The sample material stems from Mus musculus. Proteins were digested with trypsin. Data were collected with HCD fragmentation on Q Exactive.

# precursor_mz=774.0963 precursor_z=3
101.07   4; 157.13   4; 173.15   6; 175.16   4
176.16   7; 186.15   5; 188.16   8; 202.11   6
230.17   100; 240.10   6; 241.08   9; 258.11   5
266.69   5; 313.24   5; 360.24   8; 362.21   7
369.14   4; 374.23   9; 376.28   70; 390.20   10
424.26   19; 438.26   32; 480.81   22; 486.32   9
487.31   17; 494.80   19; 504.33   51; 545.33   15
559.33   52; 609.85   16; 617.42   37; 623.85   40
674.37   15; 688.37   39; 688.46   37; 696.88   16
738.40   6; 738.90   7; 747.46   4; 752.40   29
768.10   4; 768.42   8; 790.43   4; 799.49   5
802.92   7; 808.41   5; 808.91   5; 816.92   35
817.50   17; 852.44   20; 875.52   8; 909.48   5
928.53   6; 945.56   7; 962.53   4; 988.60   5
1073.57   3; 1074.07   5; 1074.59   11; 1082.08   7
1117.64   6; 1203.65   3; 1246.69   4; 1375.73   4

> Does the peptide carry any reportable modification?
Reportable modification: yes; a TMT 6/10/11-plex tag on the N-terminus, carbamidomethylation on C1, a TMT 6/10/11-plex tag on K2, deamidation on Q9 and a TMT 6/10/11-plex tag on K13.

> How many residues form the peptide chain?
Length: 13 residues.

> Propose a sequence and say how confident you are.
[TMT6plex]-C[Carbamidomethyl]K[TMT6plex]QLEEEQQ[Deamidated]ALQK[TMT6plex]
Confidence: secure, 99%

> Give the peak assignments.
376.28 = y1; 504.33 = y2; 617.42 = y3; 688.46 = y4; 817.50 = y5; 945.56 = y6; 1203.65 = y8; 390.20 = b1; 747.46 = b2; 374.23 = b2^2; 875.52 = b3; 438.26 = b3^2; 988.60 = b4; 494.80 = b4^2; 1117.64 = b5; 559.33 = b5^2; 1246.69 = b6; 623.85 = b6^2; 1375.73 = b7; 688.37 = b7^2; 752.40 = b8^2; 816.92 = b9^2; 852.44 = b10^2; 486.32 = y2-H2O; 487.31 = y2-NH3; 928.53 = y6-NH3; 808.41 = b9-NH3^2; 362.21 = a1; 768.10 = precursor-H2O^3; 768.42 = precursor-NH3^3; 240.10 = internal-EQ-H2O; 258.11 = internal-EQ; 101.07 = imm. Q; 230.17 = whole tag; 808.91 = b9-NH3^2 isotope

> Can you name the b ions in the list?
b1, b2, b3, b4, b5, b6, b7, b8, b9 and b10.

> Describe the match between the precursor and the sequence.
The mass error is -1.8 ppm, as the calculated m/z is 774.0977.

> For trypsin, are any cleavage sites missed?
Cleavage was missed after K2, for a total of 1.

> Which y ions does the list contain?
y1, y2, y3, y4, y5, y6 and y8.